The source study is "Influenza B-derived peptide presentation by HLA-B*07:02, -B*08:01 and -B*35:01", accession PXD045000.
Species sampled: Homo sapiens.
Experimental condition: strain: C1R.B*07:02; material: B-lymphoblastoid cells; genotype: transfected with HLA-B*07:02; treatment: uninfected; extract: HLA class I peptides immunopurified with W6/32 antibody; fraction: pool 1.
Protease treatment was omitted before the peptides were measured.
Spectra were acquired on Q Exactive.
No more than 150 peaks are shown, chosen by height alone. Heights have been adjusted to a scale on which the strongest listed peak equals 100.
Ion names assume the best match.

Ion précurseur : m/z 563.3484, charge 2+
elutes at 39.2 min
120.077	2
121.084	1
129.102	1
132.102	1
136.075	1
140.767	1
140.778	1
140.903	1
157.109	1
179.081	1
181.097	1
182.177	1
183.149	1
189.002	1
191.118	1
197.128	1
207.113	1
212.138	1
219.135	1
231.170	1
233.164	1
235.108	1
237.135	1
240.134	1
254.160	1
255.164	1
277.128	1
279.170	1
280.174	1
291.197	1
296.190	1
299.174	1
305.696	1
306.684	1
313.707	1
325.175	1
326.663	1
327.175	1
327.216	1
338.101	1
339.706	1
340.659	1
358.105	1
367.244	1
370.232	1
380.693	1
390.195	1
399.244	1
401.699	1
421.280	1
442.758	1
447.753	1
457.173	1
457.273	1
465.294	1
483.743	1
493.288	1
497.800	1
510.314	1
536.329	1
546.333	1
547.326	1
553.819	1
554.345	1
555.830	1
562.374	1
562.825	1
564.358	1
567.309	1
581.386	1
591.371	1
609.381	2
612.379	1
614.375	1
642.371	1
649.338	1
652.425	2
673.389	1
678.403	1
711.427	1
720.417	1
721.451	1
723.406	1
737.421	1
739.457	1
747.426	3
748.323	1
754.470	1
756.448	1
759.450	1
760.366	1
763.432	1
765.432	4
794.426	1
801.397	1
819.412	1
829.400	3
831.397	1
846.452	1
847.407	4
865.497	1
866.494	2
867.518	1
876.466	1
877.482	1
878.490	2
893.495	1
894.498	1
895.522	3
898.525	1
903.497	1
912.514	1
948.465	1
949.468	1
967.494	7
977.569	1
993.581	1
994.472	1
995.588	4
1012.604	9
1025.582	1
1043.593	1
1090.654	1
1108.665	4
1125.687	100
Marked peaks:
| m/z | ion |
|---|---|
| 132.102 | y1 |
| 231.170 | y2 |
| 612.379 | y5 |
| 759.450 | y6 |
| 1012.604 | y8 |
| 367.244 | b3 |
| 642.371 | b5 |
| 895.522 | b7 |
| 497.800 | b8^2+ |
| 898.525 | y7-NH3 |
| 995.588 | y8-NH3 |
| 878.490 | b7-NH3 |
| 977.569 | b8-NH3 |
| 183.149 | a2 |
| 614.375 | a5 |
| 554.345 | parent-H2O^2+ |
| 1125.687 | parent |
Best candidate: LPRFQPRVL [0.90]
Mods: none | Molecular formula: C53H88N16O11 | Share of listed intensity explained: 66% | Cleavages seen: 6 of 8 | Taxon: Homo sapiens | Neutral mass: 1124.682 Da